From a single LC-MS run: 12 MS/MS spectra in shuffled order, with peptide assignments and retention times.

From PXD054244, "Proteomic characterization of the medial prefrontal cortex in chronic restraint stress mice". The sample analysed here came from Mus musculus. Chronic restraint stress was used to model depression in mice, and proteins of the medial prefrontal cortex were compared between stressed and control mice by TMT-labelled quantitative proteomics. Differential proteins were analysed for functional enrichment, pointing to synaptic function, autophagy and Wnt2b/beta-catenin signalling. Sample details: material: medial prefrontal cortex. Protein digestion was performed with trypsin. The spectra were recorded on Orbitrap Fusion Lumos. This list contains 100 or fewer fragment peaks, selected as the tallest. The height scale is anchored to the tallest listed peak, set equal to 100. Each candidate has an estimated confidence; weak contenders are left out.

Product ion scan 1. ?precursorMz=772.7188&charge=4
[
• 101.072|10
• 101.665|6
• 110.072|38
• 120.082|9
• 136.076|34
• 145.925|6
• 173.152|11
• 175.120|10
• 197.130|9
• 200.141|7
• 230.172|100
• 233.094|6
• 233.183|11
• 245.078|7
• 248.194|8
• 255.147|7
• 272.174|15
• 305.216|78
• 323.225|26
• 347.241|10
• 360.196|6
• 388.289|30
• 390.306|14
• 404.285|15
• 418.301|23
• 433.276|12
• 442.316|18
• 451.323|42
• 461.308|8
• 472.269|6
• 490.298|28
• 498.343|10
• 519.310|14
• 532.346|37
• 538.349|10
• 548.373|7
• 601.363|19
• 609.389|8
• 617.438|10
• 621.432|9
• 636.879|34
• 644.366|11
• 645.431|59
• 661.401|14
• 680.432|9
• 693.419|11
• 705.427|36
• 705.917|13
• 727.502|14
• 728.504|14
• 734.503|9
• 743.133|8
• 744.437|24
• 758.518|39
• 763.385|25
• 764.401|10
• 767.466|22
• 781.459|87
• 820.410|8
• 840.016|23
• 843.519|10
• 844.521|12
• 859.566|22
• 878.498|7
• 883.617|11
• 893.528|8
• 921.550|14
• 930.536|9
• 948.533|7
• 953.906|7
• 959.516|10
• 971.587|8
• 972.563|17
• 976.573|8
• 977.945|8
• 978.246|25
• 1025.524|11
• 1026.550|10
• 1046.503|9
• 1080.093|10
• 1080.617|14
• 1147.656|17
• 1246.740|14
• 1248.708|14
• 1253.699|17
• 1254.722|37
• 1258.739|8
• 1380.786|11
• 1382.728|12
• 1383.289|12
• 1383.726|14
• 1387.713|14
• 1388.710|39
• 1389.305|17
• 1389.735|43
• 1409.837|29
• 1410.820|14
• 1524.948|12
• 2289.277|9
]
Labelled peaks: 451.323 -> y_1 | 883.617 -> y_2 | 442.316 -> y_2^2+ | 1409.837 -> y_7 | 705.427 -> y_7^2+ | 418.301 -> b_1 | 532.346 -> b_2 | 645.431 -> b_3 | 758.518 -> b_4 | 859.566 -> b_5 | 1147.656 -> b_7 | 1246.740 -> b_8 | 840.016 -> b_9^2+ | 972.563 -> b_12-NH3^2+ | 390.306 -> a_1 | 617.438 -> a_3 | 959.516 -> internal-PNAEDK[+304.2071] | 101.072 -> imm. Q | 305.216 -> whole tag
Peptide call: [+304.2071]-LNLLTC[+57.0215]QVK[+304.2071]PNAEDK[+304.2071]K[+304.2071] 0.99
RT: 37.7 min

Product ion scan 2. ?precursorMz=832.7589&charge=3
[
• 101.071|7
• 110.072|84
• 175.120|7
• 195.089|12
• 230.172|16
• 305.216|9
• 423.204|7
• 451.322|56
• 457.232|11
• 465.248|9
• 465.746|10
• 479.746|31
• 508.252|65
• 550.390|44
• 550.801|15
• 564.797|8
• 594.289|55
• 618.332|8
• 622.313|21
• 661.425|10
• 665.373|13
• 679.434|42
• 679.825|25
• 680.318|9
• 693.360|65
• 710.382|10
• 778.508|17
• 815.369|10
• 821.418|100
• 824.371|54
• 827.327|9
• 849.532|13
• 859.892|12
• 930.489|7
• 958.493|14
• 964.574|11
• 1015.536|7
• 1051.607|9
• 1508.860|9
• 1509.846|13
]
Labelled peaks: 451.322 -> y_1 | 550.390 -> y_2 | 679.434 -> y_3 | 778.508 -> y_4 | 849.532 -> y_5 | 964.574 -> y_6 | 1051.607 -> y_7 | 465.248 -> b_1 | 594.289 -> b_2 | 693.360 -> b_3 | 821.418 -> b_4 | 958.493 -> b_5 | 479.746 -> b_5^2+ | 508.252 -> b_6^2+ | 564.797 -> b_7^2+ | 622.313 -> b_8^2+ | 679.825 -> b_9^2+ | 824.371 -> b_12^2+ | 859.892 -> b_13^2+ | 661.425 -> y_3-H2O | 618.332 -> y_9-H2O^2+ | 815.369 -> b_12-H2O^2+ | 665.373 -> a_3 | 930.489 -> a_5 | 195.089 -> internal-HG | 423.204 -> internal-HGID | 101.071 -> imm. Q | 110.072 -> imm. H | 305.216 -> whole tag
Peptide call: [+304.2071]-C[+57.0215]EVQHGIDDSSDAVEVK[+304.2071] 0.99
RT: 29.6 min

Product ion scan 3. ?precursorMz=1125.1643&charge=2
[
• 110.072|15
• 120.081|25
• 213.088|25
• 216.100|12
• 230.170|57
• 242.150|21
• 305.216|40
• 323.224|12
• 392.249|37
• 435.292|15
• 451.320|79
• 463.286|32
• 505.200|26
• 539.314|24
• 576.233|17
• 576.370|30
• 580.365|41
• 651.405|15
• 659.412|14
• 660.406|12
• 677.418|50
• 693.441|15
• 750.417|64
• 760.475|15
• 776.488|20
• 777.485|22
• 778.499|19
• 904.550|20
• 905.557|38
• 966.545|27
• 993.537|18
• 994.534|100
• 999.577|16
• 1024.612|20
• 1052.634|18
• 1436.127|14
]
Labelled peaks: 451.320 -> y_1 | 580.365 -> y_2 | 392.249 -> b_1 | 463.286 -> b_2 | 576.370 -> b_3 | 677.418 -> b_4 | 776.488 -> b_5 | 904.550 -> b_6 | 659.412 -> b_4-H2O | 435.292 -> a_2 | 120.081 -> imm. F | 305.216 -> whole tag
Peptide call: [+304.2071]-SALTVQFVTGTFIEK[+304.2071] 0.99
RT: 55.1 min

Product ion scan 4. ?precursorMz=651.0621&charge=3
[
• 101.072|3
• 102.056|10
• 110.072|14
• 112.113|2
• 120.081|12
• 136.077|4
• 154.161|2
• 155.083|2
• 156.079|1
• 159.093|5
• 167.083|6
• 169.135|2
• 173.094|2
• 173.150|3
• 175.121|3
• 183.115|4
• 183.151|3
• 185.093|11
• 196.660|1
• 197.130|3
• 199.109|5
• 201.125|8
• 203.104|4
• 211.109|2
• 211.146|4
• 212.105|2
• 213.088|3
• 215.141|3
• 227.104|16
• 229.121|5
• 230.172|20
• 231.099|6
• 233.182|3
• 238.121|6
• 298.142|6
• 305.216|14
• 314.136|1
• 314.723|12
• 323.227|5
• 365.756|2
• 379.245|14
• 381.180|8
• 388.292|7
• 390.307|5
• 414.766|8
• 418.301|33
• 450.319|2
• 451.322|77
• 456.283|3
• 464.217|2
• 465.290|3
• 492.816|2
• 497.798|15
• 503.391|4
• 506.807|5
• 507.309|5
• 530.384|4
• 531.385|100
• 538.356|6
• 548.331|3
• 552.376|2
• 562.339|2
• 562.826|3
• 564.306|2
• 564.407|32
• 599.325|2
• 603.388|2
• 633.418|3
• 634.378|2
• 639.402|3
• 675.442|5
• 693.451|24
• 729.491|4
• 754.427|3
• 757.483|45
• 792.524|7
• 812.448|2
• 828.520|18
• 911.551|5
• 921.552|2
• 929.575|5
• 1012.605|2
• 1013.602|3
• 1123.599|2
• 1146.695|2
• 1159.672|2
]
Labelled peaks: 451.322 -> y_1 | 564.407 -> y_2 | 693.451 -> y_3 | 792.524 -> y_4 | 562.339 -> y_7^2+ | 418.301 -> b_1 | 531.385 -> b_2 | 757.483 -> b_4 | 828.520 -> b_5 | 929.575 -> b_6 | 675.442 -> y_3-H2O | 911.551 -> b_6-H2O | 1012.605 -> b_7-H2O | 390.307 -> a_1 | 503.391 -> a_2 | 729.491 -> a_4 | 155.083 -> internal-AT-H2O | 173.094 -> internal-AT | 183.151 -> internal-LP-CO | 185.093 -> internal-TT-H2O | 199.109 -> internal-PE-CO | 201.125 -> internal-EV-CO | 203.104 -> internal-TT | 211.109 -> internal-EV-H2O | 211.146 -> internal-LP | 213.088 -> internal-TE-H2O | 227.104 -> internal-PE | 229.121 -> internal-EV | 231.099 -> internal-TE | 298.142 -> internal-PEA | 102.056 -> imm. E | 305.216 -> whole tag | 1013.602 -> b_7-H2O isotope
Peptide call: [+304.2071]-LLPEATTEVEIK[+304.2071] 0.99
RT: 45.7 min

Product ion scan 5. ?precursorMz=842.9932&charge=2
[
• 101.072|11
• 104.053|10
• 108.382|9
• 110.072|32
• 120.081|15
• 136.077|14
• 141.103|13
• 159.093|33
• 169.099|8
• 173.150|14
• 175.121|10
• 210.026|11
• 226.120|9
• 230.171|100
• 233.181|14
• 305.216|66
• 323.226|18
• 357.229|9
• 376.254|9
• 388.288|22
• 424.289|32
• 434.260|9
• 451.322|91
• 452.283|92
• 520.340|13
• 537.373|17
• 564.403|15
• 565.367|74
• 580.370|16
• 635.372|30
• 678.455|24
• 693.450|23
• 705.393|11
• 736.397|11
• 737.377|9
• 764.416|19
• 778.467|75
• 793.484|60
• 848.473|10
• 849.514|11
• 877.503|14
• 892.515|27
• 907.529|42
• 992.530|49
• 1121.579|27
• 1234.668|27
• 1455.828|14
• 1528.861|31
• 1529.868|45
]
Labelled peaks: 451.322 -> y_1 | 580.370 -> y_2 | 778.467 -> y_4 | 892.515 -> y_5 | 452.283 -> b_1 | 565.367 -> b_2 | 678.455 -> b_3 | 793.484 -> b_4 | 907.529 -> b_5 | 1234.668 -> b_8 | 424.289 -> a_1 | 537.373 -> a_2 | 120.081 -> imm. F | 305.216 -> whole tag
Peptide call: [+304.2071]-FLIDNPTEK[+304.2071] 0.99
RT: 43.0 min

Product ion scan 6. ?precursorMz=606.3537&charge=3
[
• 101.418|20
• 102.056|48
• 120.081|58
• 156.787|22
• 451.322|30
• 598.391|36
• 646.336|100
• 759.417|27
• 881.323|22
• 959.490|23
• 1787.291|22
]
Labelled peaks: 451.322 -> y_1 | 598.391 -> y_2 | 646.336 -> b_3 | 759.417 -> b_4 | 959.490 -> b_6 | 102.056 -> imm. E | 120.081 -> imm. F
Peptide call: [+304.2071]-DPEIAELFFK[+304.2071] 0.99
RT: 58.0 min

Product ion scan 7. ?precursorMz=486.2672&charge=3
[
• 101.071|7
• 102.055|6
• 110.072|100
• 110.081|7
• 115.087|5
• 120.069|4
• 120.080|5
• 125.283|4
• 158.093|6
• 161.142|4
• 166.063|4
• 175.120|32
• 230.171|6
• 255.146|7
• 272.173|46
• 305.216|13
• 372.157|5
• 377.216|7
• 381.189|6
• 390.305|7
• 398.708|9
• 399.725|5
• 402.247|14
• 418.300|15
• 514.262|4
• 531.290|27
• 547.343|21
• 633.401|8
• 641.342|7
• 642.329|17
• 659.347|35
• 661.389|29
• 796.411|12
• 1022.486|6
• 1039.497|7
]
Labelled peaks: 175.120 -> y_1 | 402.247 -> y_3 | 531.290 -> y_4 | 659.347 -> y_5 | 796.411 -> y_6 | 398.708 -> y_6^2+ | 1039.497 -> y_8 | 418.300 -> b_1 | 547.343 -> b_2 | 661.389 -> b_3 | 399.725 -> b_4^2+ | 158.093 -> y_1-NH3 | 514.262 -> y_4-NH3 | 641.342 -> y_5-H2O | 642.329 -> y_5-NH3 | 390.305 -> a_1 | 101.071 -> imm. Q | 102.055 -> imm. E | 110.072 -> imm. H | 305.216 -> whole tag
Peptide call: [+304.2071]-LENHQENLR 0.99
RT: 21.1 min

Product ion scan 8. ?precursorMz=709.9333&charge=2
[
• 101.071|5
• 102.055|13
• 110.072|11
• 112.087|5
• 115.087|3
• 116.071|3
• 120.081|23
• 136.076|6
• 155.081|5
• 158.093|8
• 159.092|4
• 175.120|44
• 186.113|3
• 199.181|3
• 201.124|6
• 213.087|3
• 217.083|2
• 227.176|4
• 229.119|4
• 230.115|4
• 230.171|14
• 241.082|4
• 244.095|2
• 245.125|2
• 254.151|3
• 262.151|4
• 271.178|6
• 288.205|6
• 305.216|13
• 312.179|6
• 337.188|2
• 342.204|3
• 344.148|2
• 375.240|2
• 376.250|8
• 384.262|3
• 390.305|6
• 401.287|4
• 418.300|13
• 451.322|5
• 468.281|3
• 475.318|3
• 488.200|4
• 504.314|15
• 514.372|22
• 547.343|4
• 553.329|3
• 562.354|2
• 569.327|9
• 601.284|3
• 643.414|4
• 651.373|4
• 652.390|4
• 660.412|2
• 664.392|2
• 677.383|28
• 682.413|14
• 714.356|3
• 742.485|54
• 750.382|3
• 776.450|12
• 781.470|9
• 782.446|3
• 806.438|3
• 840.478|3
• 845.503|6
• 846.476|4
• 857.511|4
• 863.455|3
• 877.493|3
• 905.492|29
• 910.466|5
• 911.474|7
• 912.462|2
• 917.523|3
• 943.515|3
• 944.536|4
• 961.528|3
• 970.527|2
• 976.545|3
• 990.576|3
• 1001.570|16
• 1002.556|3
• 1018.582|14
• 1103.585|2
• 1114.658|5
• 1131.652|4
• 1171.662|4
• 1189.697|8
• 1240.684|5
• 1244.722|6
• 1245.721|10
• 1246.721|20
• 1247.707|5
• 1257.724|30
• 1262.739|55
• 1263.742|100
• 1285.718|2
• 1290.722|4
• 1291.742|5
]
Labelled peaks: 175.120 -> y_1 | 288.205 -> y_2 | 401.287 -> y_3 | 514.372 -> y_4 | 643.414 -> y_5 | 742.485 -> y_6 | 857.511 -> y_7 | 944.536 -> y_8 | 1001.570 -> y_9 | 418.300 -> b_1 | 475.318 -> b_2 | 562.354 -> b_3 | 677.383 -> b_4 | 776.450 -> b_5 | 905.492 -> b_6 | 1018.582 -> b_7 | 1131.652 -> b_8 | 158.093 -> y_1-NH3 | 271.178 -> y_2-NH3 | 384.262 -> y_3-NH3 | 840.478 -> y_7-NH3 | 390.305 -> a_1 | 877.493 -> a_6 | 990.576 -> a_7 | 342.204 -> internal-VEL | 344.148 -> internal-DVE | 102.055 -> imm. E | 112.087 -> imm. R-NH3 | 305.216 -> whole tag
Peptide call: [+304.2071]-LGSDVELLLR 0.99
RT: 52.7 min

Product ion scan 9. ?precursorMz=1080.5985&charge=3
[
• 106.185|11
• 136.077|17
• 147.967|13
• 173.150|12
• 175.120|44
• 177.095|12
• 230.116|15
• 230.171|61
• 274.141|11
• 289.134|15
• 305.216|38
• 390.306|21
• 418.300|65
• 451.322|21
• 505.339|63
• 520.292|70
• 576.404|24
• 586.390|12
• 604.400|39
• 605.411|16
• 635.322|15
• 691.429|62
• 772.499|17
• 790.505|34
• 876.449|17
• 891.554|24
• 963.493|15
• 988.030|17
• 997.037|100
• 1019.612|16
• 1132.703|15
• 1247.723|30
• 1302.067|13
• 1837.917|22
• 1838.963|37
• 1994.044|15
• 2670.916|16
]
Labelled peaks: 175.120 -> y_1 | 520.292 -> y_4 | 635.322 -> y_5 | 963.493 -> y_8 | 997.037 -> y_14^2+ | 418.300 -> b_1 | 505.339 -> b_2 | 604.400 -> b_3 | 691.429 -> b_4 | 790.505 -> b_5 | 891.554 -> b_6 | 1019.612 -> b_7 | 1132.703 -> b_8 | 1247.723 -> b_9 | 289.134 -> y_2-NH3 | 988.030 -> y_14-H2O^2+ | 586.390 -> b_3-H2O | 772.499 -> b_5-H2O | 390.306 -> a_1 | 576.404 -> a_3 | 230.116 -> internal-TQ | 274.141 -> internal-SVS | 305.216 -> whole tag
Peptide call: [+304.2071]-LSVSVTQLDPK[+304.2071]EEELSLQDITMR 0.99
RT: 51.8 min

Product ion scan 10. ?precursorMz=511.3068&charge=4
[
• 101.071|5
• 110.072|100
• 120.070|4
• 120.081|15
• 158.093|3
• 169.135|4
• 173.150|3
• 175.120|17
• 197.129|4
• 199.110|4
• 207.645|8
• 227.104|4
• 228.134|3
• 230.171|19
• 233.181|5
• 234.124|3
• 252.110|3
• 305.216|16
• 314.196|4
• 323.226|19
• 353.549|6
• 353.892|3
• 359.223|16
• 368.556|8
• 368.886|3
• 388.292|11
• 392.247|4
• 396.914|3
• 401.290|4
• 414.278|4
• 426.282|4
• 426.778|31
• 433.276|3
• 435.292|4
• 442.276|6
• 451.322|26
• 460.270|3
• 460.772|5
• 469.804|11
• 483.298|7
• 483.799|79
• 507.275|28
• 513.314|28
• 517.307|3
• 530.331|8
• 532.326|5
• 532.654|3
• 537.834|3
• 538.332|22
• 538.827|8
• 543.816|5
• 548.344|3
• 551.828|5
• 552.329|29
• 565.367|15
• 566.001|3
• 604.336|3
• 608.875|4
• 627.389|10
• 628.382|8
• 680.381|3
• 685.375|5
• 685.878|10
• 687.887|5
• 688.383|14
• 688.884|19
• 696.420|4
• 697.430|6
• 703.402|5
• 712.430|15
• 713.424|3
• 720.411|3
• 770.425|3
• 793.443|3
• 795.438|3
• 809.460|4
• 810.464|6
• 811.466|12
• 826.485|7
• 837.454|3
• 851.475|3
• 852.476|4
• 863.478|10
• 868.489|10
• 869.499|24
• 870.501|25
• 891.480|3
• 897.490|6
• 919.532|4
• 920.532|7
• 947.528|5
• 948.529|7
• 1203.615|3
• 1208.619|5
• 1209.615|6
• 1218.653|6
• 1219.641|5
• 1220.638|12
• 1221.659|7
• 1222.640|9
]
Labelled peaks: 451.322 -> y_1 | 565.367 -> y_2 | 712.430 -> y_3 | 826.485 -> y_4 | 426.778 -> b_2^2+ | 483.799 -> b_3^2+ | 552.329 -> b_4^2+ | 368.556 -> b_4^3+ | 608.875 -> b_5^2+ | 548.344 -> y_2-NH3 | 809.460 -> y_4-NH3 | 543.816 -> b_4-NH3^2+ | 110.072 -> imm. H | 120.081 -> imm. F | 305.216 -> whole tag
Peptide call: [+304.2071]-K[+304.2071]DNHLNFNK[+304.2071] 0.99
RT: 26.2 min

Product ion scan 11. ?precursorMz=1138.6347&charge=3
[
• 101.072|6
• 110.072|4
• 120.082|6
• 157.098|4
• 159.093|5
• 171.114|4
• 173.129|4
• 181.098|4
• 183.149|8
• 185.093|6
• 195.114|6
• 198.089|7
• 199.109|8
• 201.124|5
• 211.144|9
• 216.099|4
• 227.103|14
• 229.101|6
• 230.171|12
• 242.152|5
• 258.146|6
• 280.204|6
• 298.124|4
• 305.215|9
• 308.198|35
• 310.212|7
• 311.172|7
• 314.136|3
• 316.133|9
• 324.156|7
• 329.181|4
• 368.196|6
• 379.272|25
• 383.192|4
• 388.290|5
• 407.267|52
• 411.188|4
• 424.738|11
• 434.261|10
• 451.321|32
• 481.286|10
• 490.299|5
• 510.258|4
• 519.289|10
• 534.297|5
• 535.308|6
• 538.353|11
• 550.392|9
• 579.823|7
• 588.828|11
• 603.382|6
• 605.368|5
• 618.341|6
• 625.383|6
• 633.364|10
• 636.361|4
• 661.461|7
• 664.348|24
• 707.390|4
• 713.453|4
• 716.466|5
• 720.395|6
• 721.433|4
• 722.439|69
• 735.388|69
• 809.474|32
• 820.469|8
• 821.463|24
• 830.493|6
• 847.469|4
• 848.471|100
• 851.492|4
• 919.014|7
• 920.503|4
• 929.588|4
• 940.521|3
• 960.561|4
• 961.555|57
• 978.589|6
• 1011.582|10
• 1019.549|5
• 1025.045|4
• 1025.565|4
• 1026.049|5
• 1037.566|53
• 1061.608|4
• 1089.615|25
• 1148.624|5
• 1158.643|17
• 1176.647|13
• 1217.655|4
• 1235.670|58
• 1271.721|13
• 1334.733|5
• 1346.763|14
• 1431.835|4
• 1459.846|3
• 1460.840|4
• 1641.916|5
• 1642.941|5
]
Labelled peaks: 451.321 -> y_1 | 538.353 -> y_2 | 625.383 -> y_3 | 722.439 -> y_4 | 809.474 -> y_5 | 940.521 -> y_6 | 1037.566 -> y_7 | 519.289 -> y_7^2+ | 1235.670 -> y_9 | 618.341 -> y_9^2+ | 1334.733 -> y_10 | 1641.916 -> y_13 | 821.463 -> y_13^2+ | 434.261 -> b_1 | 535.308 -> b_2 | 664.348 -> b_3 | 735.388 -> b_4 | 848.471 -> b_5 | 961.555 -> b_6 | 1089.615 -> b_7 | 1176.647 -> b_8 | 1346.763 -> b_10 | 1459.846 -> b_11 | 1019.549 -> y_7-H2O | 1217.655 -> y_9-H2O | 1025.565 -> y_17-H2O^2+ | 1026.049 -> y_17-NH3^2+ | 1158.643 -> b_8-H2O | 1271.721 -> b_9-H2O | 636.361 -> a_3 | 707.390 -> a_4 | 1431.835 -> a_11 | 157.098 -> internal-SP-CO | 171.114 -> internal-IG | 173.129 -> internal-SI-CO | 181.098 -> internal-PT-H2O | 183.149 -> internal-PL-CO | 185.093 -> internal-SP | 195.114 -> internal-PP | 198.089 -> internal-QS-H2O | 199.109 -> internal-PT | 201.124 -> internal-SI | 211.144 -> internal-PL | 216.099 -> internal-QS | 227.103 -> internal-PE | 229.101 -> internal-PM | 242.152 -> internal-LQ | 258.146 -> internal-SIG | 298.124 -> internal-PMS-H2O | 308.198 -> internal-PPL | 310.212 -> internal-PLV | 311.172 -> internal-LQS-H2O | 314.136 -> internal-SPE | 316.133 -> internal-PMS | 324.156 -> internal-PEP | 329.181 -> internal-LQS | 407.267 -> internal-PPLV | 411.188 -> internal-SPEP | 534.297 -> internal-PEPPL | 605.368 -> internal-PPLVPT | 633.364 -> internal-PEPPLV | 101.072 -> imm. Q | 305.215 -> whole tag | 1460.840 -> b_11 isotope
Peptide call: [+304.2071]-ETEALLQSIGISPEPPLVPTPMSPSSK[+304.2071] 0.99
RT: 57.9 min

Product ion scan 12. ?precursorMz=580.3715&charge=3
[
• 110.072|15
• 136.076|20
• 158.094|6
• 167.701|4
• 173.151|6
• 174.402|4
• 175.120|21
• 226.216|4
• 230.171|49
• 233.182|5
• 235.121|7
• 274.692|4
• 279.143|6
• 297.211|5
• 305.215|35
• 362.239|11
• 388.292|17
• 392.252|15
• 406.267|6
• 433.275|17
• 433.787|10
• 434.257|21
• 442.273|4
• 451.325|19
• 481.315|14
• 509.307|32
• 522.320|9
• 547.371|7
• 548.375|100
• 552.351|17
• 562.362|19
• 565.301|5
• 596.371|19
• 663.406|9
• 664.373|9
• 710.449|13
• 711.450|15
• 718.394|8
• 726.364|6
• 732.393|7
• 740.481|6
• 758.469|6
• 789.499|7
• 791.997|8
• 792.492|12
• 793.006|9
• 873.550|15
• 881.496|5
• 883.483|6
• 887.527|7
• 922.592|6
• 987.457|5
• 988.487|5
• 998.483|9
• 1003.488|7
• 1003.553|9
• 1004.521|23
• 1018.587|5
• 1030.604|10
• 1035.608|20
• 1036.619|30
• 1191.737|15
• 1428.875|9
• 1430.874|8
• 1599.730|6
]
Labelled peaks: 451.325 -> y_1 | 548.375 -> y_2 | 274.692 -> y_2^2+ | 663.406 -> y_3 | 873.550 -> y_5 | 434.257 -> b_1 | 433.787 -> b_2^2+ | 1191.737 -> b_5 | 596.371 -> b_5^2+ | 406.267 -> a_1 | 305.215 -> whole tag
Peptide call: [+304.2071]-EK[+304.2071]PLDPK[+304.2071] 0.95
RT: 26.1 min